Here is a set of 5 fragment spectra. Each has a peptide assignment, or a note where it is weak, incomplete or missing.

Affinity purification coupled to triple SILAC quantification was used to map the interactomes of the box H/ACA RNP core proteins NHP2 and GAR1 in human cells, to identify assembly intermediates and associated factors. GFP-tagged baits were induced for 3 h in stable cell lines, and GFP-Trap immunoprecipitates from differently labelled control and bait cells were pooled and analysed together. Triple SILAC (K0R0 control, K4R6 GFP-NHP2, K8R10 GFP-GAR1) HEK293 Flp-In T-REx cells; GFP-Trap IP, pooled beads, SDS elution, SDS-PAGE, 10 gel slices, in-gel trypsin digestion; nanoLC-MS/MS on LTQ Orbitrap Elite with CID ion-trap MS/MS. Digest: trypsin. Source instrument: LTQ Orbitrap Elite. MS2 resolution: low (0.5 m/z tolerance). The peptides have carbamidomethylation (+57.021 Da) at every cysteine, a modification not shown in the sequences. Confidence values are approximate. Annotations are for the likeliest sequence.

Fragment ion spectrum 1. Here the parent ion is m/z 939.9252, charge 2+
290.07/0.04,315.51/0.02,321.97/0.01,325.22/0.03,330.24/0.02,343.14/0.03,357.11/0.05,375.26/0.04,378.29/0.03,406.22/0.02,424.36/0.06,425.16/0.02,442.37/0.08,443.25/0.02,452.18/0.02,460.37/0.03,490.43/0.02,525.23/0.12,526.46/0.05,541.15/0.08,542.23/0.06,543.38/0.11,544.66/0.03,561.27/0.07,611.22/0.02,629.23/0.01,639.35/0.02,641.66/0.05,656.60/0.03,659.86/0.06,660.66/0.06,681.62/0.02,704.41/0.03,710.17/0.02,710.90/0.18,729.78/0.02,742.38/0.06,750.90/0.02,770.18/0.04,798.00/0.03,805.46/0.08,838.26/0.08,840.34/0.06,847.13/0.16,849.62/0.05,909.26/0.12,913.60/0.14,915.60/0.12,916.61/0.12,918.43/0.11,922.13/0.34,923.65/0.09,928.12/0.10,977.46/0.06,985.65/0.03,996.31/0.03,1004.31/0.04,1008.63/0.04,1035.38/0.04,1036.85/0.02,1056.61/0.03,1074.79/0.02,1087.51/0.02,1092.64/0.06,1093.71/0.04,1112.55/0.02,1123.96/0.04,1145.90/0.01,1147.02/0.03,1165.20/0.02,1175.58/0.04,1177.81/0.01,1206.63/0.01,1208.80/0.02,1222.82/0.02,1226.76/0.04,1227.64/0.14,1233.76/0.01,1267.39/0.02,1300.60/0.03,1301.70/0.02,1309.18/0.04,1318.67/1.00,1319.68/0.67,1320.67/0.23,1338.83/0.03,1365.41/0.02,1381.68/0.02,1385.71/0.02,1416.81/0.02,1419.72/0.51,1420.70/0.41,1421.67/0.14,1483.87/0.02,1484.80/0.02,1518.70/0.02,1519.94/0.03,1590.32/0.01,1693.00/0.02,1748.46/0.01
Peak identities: 378.29 is y3, 541.15 is y4, 704.41 is y5, 805.46 is y6, 977.46 is y8, 1092.64 is y9, 1318.67 is y11, 659.86 is y11^2, 1419.72 is y12, 1518.70 is y13, 847.13 is y15^2, 460.37 is b5, 561.27 is b6, 1175.58 is b12, 1338.83 is b13, 1300.60 is y11-H2O, 343.14 is b4-H2O, 442.37 is b5-H2O, 543.38 is b6-H2O, 985.65 is b10-H2O, 1056.61 is b11-H2O, 443.25 is b5-H2O iso1, 1093.71 is y9 iso1, 1319.68 is y11 iso1, 1420.70 is y12 iso1
Peptide matches:
1. SVSSVTPEDTATYYCAK (firm)
Peptide ends: one end was not made by the enzyme

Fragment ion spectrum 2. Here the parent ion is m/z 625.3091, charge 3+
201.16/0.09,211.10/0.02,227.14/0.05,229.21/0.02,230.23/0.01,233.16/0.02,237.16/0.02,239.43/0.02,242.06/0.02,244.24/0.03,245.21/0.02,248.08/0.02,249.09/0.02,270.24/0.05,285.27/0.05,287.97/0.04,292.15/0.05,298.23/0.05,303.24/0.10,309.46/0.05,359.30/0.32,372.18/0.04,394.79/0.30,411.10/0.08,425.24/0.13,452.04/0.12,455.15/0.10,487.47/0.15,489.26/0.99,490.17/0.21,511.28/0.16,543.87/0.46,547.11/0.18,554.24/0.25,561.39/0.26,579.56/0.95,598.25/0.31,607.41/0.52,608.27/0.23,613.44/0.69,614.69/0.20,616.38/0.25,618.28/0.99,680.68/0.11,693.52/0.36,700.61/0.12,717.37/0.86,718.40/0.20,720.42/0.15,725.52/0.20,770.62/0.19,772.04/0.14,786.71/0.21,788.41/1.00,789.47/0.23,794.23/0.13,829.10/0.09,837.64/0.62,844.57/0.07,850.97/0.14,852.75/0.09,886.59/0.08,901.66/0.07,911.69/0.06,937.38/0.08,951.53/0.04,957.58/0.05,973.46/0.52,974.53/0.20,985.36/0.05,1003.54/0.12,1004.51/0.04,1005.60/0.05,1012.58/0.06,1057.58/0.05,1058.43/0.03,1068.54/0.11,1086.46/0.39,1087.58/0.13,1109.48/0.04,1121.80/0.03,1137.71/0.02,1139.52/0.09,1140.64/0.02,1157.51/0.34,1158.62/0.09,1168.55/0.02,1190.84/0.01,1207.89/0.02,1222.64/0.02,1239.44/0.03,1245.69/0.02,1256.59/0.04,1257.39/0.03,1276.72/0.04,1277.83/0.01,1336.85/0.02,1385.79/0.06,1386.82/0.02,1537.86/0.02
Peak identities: 303.24 is y2, 489.26 is y3, 618.28 is y4, 717.37 is y5, 359.30 is y5^2, 788.41 is y6, 394.79 is y6^2, 1276.72 is y10, 720.42 is y11^2, 794.23 is y12^2, 837.64 is y13^2, 201.16 is b2, 598.25 is b5, 973.46 is b8, 487.47 is b8^2, 1086.46 is b9, 543.87 is b9^2, 1157.51 is b10, 579.56 is b10^2, 1256.59 is b11, 1385.79 is b12, 693.52 is b12^2, 786.71 is b13^2, 1068.54 is b9-H2O, 1139.52 is b10-H2O, 490.17 is y3 iso1, 718.40 is y5 iso1, 789.47 is y6 iso1, 974.53 is b8 iso1, 1087.58 is b9 iso1, 1140.64 is b10-H2O iso1, 1158.62 is b10 iso1, 1257.39 is b11 iso1, 1277.83 is y10 iso1, 1386.82 is b12 iso1
Peptide matches:
1. VTSFYPDYIAVEWQR (firm)
Peptide ends: one end was not made by the enzyme

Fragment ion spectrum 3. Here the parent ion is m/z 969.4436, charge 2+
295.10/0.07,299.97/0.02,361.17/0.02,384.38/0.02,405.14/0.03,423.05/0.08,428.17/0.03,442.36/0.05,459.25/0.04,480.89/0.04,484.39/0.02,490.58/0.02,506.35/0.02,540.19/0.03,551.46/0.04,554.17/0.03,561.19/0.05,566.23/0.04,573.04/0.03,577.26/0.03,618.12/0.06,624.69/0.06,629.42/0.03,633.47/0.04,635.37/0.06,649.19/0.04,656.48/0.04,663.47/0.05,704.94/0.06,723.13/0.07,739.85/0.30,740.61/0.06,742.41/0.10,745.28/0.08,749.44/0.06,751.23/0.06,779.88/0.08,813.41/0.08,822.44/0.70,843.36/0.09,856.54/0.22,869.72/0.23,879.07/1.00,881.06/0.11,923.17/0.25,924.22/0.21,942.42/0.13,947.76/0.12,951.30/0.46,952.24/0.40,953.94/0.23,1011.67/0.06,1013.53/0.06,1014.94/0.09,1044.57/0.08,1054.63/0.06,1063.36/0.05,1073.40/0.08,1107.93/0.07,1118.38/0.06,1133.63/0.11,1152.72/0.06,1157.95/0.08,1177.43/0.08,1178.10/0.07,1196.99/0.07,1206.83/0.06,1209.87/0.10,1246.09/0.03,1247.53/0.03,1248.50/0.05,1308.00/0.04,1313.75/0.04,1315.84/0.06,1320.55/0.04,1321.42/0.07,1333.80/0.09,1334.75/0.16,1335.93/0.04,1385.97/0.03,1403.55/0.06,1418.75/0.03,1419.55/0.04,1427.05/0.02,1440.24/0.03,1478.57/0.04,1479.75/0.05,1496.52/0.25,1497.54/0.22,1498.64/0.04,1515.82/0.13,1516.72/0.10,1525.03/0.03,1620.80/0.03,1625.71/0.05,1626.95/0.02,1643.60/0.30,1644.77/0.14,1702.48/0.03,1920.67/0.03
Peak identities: 295.10 is y2, 1321.42 is y11, 1418.75 is y12, 1515.82 is y13, 423.05 is b4, 745.28 is b7, 1044.57 is b10, 1333.80 is b13, 1496.52 is b14, 1643.60 is b15, 405.14 is b4-H2O, 1478.57 is b14-H2O, 1625.71 is b15-H2O, 1497.54 is b14 iso1, 1516.72 is y13 iso1, 1644.77 is b15 iso1
Peptide matches:
1. YGTTPPQLDADSSYFLY (good)
Peptide ends: one end was not made by the enzyme

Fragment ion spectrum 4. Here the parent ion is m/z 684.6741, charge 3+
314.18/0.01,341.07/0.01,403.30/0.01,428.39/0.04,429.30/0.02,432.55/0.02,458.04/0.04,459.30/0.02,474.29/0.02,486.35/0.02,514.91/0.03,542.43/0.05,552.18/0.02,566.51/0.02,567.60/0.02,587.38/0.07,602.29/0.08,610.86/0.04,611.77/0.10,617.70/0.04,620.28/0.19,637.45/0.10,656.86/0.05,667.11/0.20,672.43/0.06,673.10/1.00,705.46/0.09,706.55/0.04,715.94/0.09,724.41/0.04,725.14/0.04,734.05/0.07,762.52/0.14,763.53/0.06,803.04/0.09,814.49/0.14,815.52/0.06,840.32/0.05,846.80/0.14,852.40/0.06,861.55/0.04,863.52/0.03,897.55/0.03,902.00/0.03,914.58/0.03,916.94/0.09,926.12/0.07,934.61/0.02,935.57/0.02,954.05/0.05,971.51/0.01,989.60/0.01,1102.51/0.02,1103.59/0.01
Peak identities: 428.39 is y4, 542.43 is y5, 705.46 is y6, 762.52 is y7, 863.52 is y8, 934.61 is y19^2, 474.29 is b4, 587.38 is b5, 1102.51 is b12, 706.55 is y6 iso1, 763.53 is y7 iso1, 1103.59 is b12 iso1
Peptide matches:
1. ALECLGSIGSGGSTGYNPALK (tentative)
2. ALECLGGISSGGSTGYNPALK (speculative)
The fragments do not clearly separate these candidates.

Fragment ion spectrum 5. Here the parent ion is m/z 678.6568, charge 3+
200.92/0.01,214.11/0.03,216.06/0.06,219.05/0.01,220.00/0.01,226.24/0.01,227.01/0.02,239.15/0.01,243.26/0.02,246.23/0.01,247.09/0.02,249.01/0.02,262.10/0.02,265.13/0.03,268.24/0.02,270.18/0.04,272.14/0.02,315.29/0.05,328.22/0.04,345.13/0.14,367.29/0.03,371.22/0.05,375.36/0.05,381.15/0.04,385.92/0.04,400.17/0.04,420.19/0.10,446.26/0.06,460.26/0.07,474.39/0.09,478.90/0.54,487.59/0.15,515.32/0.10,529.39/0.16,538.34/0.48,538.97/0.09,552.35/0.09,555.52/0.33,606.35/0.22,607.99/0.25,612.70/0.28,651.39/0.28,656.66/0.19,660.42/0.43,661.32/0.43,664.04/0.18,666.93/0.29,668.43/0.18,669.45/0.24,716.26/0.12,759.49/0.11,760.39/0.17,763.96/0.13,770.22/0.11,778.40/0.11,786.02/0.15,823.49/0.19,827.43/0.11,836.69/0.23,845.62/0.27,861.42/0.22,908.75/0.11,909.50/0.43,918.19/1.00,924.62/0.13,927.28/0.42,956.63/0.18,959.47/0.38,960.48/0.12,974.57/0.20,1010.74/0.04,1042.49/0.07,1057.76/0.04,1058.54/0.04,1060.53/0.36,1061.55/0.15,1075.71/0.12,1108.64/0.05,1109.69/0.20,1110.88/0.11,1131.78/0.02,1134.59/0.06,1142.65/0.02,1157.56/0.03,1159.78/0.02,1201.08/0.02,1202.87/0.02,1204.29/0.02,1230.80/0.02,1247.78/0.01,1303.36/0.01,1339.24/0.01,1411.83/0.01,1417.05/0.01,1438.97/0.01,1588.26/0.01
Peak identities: 345.13 is y2, 446.26 is y3, 959.47 is y8, 1060.53 is y9, 1159.78 is y10, 216.06 is b2, 315.29 is b3, 515.32 is b5, 974.57 is b10, 1075.71 is b11, 538.34 is b11^2, 651.39 is b13^2, 759.49 is b15^2, 845.62 is b17^2, 927.28 is b18^2, 1042.49 is y9-H2O, 956.63 is b10-H2O, 478.90 is b10-H2O^2, 1058.54 is b11-NH3, 529.39 is b11-H2O^2, 786.02 is b16-H2O^2, 836.69 is b17-H2O^2, 918.19 is b18-H2O^2, 960.48 is y8 iso1, 1061.55 is y9 iso1
Peptide matches:
1. SQVSLSVSSVTPEDTATYY (good)
Peptide ends: one end was not made by the enzyme